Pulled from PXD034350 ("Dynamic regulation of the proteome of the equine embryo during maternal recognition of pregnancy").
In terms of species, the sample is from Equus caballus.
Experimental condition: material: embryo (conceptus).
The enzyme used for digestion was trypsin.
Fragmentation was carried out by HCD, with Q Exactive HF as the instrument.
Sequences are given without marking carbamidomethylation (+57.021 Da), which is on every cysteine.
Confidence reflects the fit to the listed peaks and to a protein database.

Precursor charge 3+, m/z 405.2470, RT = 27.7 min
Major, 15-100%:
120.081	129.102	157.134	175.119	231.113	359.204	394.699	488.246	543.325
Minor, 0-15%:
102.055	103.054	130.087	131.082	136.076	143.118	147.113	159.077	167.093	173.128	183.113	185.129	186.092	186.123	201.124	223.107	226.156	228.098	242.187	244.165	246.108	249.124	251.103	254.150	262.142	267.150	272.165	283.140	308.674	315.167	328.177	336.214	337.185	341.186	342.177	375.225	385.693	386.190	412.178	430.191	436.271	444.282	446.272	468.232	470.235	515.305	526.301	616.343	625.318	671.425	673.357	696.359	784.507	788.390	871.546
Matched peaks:
175.119: y1
446.272: y4
543.325: y5
671.425: y6
784.507: y7
871.546: y8
436.271: y8^2+
515.305: y10^2+
185.129: b2
272.165: b3
336.214: b7^2+
186.123: y3-18^2+
526.301: y5-17
254.150: b3-18
157.134: a2
244.165: a3
228.098: SAS-18 internal
246.108: SAS internal
Best match: ALSASLKPGTIR - secure, 99%
Modified residues: none
Elemental formula: C53H96N16O16
Backbone bonds with an ion: 8 of 11
Precursor neutral mass: 1212.719 Da
Residues whose order the peaks leave open: A1-L2, G9-I11